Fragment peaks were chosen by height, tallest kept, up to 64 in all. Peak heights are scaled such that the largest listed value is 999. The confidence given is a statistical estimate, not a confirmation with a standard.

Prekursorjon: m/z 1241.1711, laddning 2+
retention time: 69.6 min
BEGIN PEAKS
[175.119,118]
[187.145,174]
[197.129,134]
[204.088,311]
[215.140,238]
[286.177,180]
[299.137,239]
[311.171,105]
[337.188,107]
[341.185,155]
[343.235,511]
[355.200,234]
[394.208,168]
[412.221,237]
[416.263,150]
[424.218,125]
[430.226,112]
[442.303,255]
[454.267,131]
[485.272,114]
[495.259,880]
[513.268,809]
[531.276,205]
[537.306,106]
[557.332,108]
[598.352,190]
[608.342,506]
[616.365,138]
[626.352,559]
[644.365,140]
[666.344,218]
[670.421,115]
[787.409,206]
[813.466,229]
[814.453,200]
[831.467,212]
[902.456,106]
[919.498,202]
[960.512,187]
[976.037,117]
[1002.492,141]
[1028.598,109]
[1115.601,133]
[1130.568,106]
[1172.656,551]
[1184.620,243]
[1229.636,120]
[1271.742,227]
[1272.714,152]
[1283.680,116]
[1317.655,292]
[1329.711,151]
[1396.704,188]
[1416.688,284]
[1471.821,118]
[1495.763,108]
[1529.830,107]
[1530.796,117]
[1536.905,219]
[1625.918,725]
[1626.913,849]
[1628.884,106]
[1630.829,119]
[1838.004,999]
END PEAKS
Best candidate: TIASGTIPDPGSLVGSGTTVLDVPVK 0.99
Molecular formula: C109H185N27O38
Theoretical neutral mass: 2480.3374 Da
Error: -3.9 ppm
Intensity explained: 54%
Backbone bonds with an ion: 14 of 25
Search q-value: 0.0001
Peak identities:
ion	m/z
y19	1838.004
y17 isotope	1626.913
b6-H2O	513.268
y17	1625.918
b7-H2O	626.352
y12	1172.656
y3	343.235
y4	442.303
b2	215.140
b5-H2O	412.221
b4-H2O	355.200
y17 2+	813.466
y13	1271.742
b6	531.276
y19 2+	919.498
b3	286.177
a2	187.145
b7	644.365
a7	616.365
b2-H2O	197.129
int. PGSLV	454.267
y15	1471.821
y20 2+	976.037
y6	670.421
b5	430.226
y10	1028.598
y5	557.332

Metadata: Sample details: organism: Arabidopsis thaliana; strain: Columbia; material: submerged culture medium; genotype: wild type; medium: B5 liquid medium with 1% sucrose; extract: Lys-C/trypsin digest. The enzyme used for digestion was trypsin. Run on Q Exactive, fragmented with HCD.